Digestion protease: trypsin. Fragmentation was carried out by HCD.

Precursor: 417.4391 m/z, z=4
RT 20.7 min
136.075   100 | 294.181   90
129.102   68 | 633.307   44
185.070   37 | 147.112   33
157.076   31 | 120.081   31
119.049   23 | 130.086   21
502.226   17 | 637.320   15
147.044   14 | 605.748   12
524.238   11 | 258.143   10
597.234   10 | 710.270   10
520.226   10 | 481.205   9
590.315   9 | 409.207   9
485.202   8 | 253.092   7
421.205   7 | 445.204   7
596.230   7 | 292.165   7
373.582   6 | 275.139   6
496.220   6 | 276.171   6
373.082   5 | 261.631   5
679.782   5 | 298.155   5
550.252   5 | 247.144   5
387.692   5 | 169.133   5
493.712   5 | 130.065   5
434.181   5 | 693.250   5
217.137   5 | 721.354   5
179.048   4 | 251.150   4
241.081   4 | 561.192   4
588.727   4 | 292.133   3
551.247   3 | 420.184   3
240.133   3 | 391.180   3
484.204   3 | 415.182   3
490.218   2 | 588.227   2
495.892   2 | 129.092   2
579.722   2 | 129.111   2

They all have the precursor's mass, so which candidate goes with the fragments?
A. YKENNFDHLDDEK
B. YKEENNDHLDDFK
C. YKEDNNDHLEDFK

Answer: B

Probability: 99%
Fragment matches:
mz,ion
147.112,y1 +K
294.181,y2 +F
409.207,y3 +D
524.238,y4 +D
637.320,y5 +L
387.692,y6++ +H
445.204,y7++ +D
502.226,y8++ +N
292.165,b2 +YK
421.205,b3 +E
550.252,b4 +E
420.184,b10+++
129.102,y1-H2O
130.086,y1-NH3
276.171,y2-H2O
493.712,y8-NH3++
679.782,y11-NH3++
275.139,b2-NH3
240.133,internal KE-H2O
251.150,internal HL
253.092,internal DH
258.143,internal KE
481.205,internal DHLD
120.081,Imm-F
136.075,Imm-Y